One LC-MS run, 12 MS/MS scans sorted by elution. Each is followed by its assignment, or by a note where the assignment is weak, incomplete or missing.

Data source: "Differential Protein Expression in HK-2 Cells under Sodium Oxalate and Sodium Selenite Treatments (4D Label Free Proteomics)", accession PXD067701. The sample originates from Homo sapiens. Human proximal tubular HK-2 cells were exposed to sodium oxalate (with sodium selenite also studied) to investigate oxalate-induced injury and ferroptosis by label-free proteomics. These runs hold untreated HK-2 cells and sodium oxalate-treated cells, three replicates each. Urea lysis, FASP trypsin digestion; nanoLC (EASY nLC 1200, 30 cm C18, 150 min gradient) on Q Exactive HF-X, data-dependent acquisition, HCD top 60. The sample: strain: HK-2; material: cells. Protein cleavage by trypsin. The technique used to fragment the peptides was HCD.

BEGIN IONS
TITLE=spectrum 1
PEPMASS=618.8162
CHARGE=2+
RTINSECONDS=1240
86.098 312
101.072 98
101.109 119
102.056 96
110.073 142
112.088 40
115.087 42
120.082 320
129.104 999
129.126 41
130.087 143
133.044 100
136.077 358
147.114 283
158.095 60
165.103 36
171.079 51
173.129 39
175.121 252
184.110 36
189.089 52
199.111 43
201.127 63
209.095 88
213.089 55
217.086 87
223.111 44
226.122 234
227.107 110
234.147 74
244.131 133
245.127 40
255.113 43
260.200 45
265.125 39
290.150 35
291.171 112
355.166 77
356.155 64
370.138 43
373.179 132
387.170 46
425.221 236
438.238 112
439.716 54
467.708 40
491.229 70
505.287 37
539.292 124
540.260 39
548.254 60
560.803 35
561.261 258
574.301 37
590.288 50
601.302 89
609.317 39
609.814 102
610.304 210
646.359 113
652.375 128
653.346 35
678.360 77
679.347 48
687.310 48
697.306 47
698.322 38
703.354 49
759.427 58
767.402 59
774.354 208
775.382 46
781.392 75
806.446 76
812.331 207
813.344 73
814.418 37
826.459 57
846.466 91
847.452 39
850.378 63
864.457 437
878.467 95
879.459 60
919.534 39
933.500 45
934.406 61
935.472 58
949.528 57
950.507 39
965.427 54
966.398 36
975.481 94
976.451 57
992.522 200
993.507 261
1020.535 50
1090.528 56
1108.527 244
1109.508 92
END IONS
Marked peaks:
86.10	Imm-L/I
175.12	y1
610.30	p-17^2
646.36	y6
609.81	p-18^2
102.06	Imm-E
846.47	y8
217.09	b2
158.10	y1-17
759.43	y7
189.09	a2
1020.54	y10
933.50	y9
112.09	Imm-R-17
Match: TDSSSLSAEAIR, favoured
Observed mass: 1235.618 Da

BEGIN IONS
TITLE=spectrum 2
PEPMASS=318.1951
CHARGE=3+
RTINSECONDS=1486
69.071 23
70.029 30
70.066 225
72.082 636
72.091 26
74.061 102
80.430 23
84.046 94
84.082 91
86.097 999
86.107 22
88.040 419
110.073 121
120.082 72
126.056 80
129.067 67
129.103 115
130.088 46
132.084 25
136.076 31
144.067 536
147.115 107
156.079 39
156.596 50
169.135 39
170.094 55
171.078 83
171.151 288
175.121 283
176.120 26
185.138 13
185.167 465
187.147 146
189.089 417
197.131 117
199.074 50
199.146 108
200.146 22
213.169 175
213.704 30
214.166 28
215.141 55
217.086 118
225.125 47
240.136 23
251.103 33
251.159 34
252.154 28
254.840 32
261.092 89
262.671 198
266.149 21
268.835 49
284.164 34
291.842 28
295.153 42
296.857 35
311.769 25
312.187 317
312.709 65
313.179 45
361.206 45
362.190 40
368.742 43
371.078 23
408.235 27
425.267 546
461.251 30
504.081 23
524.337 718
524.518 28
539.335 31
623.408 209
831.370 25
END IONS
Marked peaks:
86.10	Imm-L/I
524.34	y4
72.08	Imm-V
425.27	y3
88.04	a1
189.09	a2
312.19	p-18^3
171.15	internal VV-28
175.12	y1
623.41	y5
262.67	y4^2
187.15	internal TL-28
110.07	Imm-H
217.09	b2
197.13	internal TL-18
199.15	internal VV
74.06	Imm-T
215.14	internal TL
156.60	y2^2
199.07	b2-18
295.15	y2-17
408.24	y3-17
Match: DTLVVLHR, secure
Theoretical neutral mass: 951.5502 Da
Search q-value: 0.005
Observed mass: 951.563 Da

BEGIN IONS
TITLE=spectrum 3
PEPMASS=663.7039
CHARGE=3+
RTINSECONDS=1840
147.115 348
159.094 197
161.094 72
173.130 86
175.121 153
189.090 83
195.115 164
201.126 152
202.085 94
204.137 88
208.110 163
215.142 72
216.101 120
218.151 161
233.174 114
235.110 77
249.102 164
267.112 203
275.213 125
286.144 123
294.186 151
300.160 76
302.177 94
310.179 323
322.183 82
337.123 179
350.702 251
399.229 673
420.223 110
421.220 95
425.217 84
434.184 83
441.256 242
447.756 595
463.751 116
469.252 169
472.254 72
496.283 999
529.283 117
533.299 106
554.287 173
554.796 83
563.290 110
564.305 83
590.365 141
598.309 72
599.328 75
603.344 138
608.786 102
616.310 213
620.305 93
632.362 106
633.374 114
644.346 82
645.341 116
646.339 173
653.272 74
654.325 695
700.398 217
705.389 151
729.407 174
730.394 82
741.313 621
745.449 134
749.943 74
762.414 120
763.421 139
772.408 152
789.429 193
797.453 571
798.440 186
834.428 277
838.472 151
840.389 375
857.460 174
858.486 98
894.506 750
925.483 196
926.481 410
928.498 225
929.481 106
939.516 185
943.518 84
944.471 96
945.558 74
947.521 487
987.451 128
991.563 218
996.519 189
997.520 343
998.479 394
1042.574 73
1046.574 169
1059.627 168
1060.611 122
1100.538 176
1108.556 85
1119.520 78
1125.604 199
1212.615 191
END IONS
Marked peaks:
947.52	y8
926.48	b8-17
147.12	y1
834.43	y7
925.48	b8-18
1046.57	y9
772.41	b7
705.39	y6
590.37	y5
275.21	y2
216.10	b4-17^2
762.41	y13-18^2
463.75	b8-17^2
929.48	y8-18
943.52	b8
189.09	b2
644.35	b6
1042.57	b9
472.25	b8^2
161.09	a2
Match: STMKPVQK(carb)VLEDSDLKK, probable
Theoretical neutral mass: 1988.0612 Da
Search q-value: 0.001
Protein's organism: Homo sapiens
Observed mass: 1988.090 Da

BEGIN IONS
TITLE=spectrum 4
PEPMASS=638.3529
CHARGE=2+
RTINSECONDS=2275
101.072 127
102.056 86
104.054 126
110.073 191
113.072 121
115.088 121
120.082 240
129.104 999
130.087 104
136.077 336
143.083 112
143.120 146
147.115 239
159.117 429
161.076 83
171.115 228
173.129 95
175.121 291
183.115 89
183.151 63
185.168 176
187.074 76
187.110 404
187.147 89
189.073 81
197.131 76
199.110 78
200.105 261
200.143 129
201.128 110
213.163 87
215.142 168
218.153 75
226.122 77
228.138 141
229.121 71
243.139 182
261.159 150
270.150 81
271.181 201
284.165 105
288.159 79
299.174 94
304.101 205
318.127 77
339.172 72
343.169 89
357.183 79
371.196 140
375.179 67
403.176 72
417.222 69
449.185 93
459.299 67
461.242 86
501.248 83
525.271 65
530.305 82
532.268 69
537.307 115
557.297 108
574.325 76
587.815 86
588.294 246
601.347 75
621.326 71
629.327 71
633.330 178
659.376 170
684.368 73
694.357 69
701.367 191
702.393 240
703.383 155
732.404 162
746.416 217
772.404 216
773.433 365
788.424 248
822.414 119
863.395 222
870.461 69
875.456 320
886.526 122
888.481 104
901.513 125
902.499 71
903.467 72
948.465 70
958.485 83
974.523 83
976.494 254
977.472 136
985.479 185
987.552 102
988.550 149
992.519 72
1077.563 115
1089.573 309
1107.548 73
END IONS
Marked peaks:
129.10	y1-18
159.12	a2
187.11	b2
788.42	y7
147.12	y1
659.38	y6
988.55	y9
200.14	y2-18
101.07	Imm-Q
901.51	y8
201.13	y2-17
130.09	y1-17
102.06	Imm-E
270.15	b3-18
288.16	b3
357.18	b4-18
218.15	y2
459.30	y4
Match: SVTSLEAELQAK, secure
Theoretical neutral mass: 1274.6718 Da
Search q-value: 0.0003
Protein's organism: Homo sapiens
Observed mass: 1274.691 Da

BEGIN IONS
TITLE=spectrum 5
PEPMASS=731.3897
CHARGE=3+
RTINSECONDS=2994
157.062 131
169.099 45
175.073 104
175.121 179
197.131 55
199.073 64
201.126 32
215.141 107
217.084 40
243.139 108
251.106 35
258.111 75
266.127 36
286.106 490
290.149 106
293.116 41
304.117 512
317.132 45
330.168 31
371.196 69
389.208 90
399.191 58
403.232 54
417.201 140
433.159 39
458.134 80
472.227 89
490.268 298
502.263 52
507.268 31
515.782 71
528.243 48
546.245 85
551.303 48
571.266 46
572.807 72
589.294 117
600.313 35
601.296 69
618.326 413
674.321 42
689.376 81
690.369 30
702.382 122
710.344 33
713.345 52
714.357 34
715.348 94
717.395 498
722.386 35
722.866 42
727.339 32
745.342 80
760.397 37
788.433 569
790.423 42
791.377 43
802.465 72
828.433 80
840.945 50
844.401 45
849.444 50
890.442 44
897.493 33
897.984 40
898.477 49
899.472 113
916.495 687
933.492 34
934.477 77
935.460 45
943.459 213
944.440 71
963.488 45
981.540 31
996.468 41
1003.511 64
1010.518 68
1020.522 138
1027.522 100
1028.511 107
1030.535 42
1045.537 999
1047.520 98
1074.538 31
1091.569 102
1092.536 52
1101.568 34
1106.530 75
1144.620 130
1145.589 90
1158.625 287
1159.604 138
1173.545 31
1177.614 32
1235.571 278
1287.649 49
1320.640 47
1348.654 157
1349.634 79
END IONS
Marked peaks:
916.50	b9
175.12	y1
1020.52	y9
702.38	y6
589.29	y5
899.47	b9-17
1091.57	y10
689.38	b7
802.47	b8
515.78	b10^2
502.26	y4
849.44	y7
898.48	b9-18
551.30	b11^2
963.49	y8
1030.54	b10
266.13	b3
1101.57	b11
1074.54	y10-17
507.27	b10-17^2
Match: AGHPNIVINNAAGNFISPTER, secure
Theoretical neutral mass: 2191.1134 Da
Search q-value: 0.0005
Protein's organism: Homo sapiens
Observed mass: 2191.147 Da

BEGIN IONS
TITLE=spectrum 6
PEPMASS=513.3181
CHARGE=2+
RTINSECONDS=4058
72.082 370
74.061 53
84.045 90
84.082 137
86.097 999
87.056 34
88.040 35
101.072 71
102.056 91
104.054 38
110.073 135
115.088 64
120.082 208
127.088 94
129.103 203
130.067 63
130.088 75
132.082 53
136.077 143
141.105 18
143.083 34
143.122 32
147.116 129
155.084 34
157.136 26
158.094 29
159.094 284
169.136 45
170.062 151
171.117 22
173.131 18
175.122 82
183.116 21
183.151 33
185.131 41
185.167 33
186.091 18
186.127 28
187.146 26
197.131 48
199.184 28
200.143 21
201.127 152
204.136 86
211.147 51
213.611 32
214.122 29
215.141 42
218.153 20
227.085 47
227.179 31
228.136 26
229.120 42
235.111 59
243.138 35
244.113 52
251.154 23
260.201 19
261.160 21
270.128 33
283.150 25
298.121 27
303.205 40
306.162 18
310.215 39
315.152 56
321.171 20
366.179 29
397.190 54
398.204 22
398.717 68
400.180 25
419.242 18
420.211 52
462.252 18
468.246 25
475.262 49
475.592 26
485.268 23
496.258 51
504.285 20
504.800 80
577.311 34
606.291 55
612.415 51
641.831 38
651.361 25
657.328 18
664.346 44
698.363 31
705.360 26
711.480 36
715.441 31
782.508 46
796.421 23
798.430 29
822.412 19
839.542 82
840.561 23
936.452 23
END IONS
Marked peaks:
86.10	Imm-L/I
72.08	Imm-V
159.09	Imm-W
129.10	y1-18
84.08	Imm-K-17
147.12	y1
204.14	y2
839.54	y9
504.80	p-17^2
130.09	y1-17
315.15	b3
244.11	b2
612.42	y6
782.51	y8
303.21	y3
310.22	internal VPL
711.48	y7
186.13	y2-18
228.14	internal GAV
Match: WGAVVPLVGK, secure
Theoretical neutral mass: 1024.6070 Da
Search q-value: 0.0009
Protein's organism: Homo sapiens
Observed mass: 1024.622 Da

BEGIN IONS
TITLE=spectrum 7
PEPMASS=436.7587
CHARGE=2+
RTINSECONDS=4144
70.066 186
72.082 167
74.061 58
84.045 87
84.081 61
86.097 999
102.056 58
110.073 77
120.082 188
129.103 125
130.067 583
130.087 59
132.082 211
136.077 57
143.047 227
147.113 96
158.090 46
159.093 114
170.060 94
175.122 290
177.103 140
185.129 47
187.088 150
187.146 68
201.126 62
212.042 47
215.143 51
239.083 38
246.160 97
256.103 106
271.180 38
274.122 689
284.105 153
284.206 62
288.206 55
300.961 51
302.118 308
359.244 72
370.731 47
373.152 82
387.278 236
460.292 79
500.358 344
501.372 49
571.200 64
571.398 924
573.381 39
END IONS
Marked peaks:
86.10	Imm-L/I
571.40	y5
274.12	a2
500.36	y4
302.12	b2
175.12	y1
387.28	y3
72.08	Imm-V
284.11	b2-18
159.09	Imm-W
373.15	b3
288.21	y2
370.73	y6-17^2
185.13	internal AI
158.09	y1-17
271.18	y2-17
Match: DWAIVIR, secure
Theoretical neutral mass: 871.4916 Da
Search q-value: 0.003
Protein's organism: Homo sapiens
Observed mass: 871.503 Da

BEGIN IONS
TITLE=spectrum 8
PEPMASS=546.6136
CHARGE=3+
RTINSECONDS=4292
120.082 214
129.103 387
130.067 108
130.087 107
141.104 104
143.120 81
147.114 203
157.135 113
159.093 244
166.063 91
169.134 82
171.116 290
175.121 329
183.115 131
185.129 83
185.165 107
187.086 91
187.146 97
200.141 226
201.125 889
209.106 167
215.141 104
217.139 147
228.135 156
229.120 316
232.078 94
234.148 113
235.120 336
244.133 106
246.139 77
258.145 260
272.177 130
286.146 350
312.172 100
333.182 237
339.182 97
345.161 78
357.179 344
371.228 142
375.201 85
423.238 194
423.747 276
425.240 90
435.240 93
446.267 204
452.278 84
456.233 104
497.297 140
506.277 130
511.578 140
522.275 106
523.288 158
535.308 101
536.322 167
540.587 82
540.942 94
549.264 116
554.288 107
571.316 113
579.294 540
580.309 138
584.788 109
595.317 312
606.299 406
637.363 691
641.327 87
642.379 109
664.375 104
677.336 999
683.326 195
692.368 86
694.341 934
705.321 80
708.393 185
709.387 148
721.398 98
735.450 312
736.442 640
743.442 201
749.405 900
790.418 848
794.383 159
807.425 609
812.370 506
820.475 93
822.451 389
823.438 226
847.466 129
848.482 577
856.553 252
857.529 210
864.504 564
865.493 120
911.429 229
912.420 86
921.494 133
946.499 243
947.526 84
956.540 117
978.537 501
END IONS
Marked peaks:
812.37	y6
357.18	b3
175.12	y1
159.09	Imm-W
911.43	y7
683.33	y5
523.29	b5-18
549.26	y8^2
584.79	y9^2
554.29	y4
312.17	y2
540.94	p-17^3
641.33	y10^2
Match: QDLLAWVEENQHR, probable
Theoretical neutral mass: 1636.7958 Da
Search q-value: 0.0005
Protein's organism: Homo sapiens
Observed mass: 1636.819 Da

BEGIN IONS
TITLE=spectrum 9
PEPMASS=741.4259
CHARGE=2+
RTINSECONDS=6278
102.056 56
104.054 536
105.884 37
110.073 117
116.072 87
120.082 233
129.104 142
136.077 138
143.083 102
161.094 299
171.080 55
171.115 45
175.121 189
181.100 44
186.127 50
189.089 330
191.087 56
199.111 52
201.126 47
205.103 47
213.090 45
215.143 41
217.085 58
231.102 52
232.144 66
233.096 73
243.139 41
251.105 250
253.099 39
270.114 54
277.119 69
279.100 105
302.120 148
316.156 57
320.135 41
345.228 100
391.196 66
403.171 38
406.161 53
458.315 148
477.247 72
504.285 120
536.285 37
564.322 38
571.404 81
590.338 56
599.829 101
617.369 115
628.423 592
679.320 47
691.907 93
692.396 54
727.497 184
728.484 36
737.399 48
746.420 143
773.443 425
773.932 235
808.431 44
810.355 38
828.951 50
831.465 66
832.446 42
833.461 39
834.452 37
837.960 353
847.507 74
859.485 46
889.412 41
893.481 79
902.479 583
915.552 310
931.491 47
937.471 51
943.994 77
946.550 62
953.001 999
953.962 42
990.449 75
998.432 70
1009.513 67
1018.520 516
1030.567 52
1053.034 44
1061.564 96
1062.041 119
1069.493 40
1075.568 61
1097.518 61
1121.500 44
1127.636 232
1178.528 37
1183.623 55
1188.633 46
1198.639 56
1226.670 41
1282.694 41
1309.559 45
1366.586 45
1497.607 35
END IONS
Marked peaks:
120.08	Imm-F
175.12	y1
110.07	Imm-H
599.83	y11^2
232.14	y2
946.55	y9
590.34	b11^2
1198.64	y11
171.12	b2
536.29	b5
Match: GLIHDVFQLVGAGR, outside chance
Observed mass: 1480.837 Da

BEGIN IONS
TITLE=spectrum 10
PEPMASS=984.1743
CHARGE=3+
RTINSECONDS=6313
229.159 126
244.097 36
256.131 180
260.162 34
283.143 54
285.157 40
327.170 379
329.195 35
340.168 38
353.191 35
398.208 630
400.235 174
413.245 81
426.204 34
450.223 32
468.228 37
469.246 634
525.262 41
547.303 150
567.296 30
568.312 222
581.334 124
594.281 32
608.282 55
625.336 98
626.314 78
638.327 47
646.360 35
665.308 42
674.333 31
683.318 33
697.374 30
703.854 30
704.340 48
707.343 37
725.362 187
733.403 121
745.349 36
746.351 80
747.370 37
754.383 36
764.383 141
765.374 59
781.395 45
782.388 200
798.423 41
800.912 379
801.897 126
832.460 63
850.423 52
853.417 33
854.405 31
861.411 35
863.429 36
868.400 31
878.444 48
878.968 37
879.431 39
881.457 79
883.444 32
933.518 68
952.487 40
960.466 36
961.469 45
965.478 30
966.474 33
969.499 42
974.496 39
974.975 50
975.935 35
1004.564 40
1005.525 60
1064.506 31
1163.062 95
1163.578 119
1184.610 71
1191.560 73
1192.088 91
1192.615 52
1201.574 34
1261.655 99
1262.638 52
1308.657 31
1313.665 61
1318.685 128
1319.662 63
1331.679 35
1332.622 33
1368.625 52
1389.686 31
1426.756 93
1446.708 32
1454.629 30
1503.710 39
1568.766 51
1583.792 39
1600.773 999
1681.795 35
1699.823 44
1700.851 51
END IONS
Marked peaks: none
Match: not identified
Observed mass: 2949.501 Da

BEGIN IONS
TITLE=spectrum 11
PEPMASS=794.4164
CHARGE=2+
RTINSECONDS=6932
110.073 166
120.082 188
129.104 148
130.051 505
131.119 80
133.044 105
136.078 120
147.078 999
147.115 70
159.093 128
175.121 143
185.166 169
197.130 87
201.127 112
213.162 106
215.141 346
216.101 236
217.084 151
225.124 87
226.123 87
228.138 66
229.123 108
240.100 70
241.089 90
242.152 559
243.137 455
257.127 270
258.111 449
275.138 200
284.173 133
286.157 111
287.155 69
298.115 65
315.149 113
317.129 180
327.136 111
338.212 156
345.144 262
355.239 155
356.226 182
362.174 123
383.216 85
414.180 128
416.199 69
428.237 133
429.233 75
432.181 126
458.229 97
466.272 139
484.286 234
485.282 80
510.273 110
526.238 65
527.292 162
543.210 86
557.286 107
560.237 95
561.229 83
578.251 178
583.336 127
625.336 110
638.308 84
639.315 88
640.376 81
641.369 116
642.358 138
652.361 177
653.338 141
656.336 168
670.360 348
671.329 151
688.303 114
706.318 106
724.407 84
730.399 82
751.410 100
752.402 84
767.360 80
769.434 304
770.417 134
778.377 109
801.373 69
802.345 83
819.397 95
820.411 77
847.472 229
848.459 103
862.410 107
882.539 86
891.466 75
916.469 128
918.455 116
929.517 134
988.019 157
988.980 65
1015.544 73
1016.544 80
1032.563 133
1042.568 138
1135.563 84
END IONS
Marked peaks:
147.08	y1
130.05	y1-17
243.14	b2
258.11	y2-17
670.36	b5
215.14	a2
769.43	b6
257.13	y2-18
345.14	y3-17
484.29	b4
275.14	y2
356.23	b3
578.25	y5
652.36	b5-18
338.21	b3-18
355.24	internal ILQ
653.34	b5-17
466.27	b4-18
428.24	internal LQW
159.09	Imm-W
432.18	internal QTDS
362.17	y3
918.46	y8
688.30	y6-18
706.32	y6
751.41	b6-18
458.23	internal LQTD
819.40	y7
560.24	y5-18
225.12	b2-18
752.40	b6-17
561.23	y5-17
801.37	y7-18
Match: EILQWVLQTDSQQ, secure
Theoretical neutral mass: 1586.7940 Da
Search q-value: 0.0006
Protein's organism: Homo sapiens
Observed mass: 1586.818 Da

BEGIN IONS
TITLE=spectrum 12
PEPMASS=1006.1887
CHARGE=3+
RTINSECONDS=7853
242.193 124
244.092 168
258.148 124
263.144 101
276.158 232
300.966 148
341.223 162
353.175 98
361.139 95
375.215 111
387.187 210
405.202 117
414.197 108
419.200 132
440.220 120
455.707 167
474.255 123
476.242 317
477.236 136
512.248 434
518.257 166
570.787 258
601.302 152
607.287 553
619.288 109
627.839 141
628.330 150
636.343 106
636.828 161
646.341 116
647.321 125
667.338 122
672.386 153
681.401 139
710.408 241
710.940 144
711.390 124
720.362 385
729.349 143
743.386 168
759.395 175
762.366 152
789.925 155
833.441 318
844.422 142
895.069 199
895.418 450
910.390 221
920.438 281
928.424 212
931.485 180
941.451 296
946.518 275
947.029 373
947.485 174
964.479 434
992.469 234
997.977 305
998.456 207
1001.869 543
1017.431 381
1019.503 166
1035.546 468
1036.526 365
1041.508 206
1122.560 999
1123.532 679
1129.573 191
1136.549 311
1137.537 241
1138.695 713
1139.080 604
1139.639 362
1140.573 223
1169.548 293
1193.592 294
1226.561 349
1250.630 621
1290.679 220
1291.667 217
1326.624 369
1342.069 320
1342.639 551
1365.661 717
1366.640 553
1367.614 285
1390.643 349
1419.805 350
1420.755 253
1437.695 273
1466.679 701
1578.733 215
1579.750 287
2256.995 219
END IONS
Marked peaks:
1122.56	y10
1365.66	y13
1466.68	y14
1250.63	y12
607.29	y5
1035.55	y9
964.48	y8
720.36	y6
833.44	y7
476.24	y4
1193.59	y11
1579.75	y15
276.16	y2
1140.57	b23-17^2
1290.68	b13
387.19	y3-18
244.09	internal DGA
518.26	y9^2
636.83	b13-18^2
477.24	internal FLTD
258.15	y2-18
405.20	y3
Match: IKPYGTVTAANSSFLTDGASAMLIMAEEK, secure
Theoretical neutral mass: 3015.4933 Da
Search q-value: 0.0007
Protein's organism: Homo sapiens
Observed mass: 3015.544 Da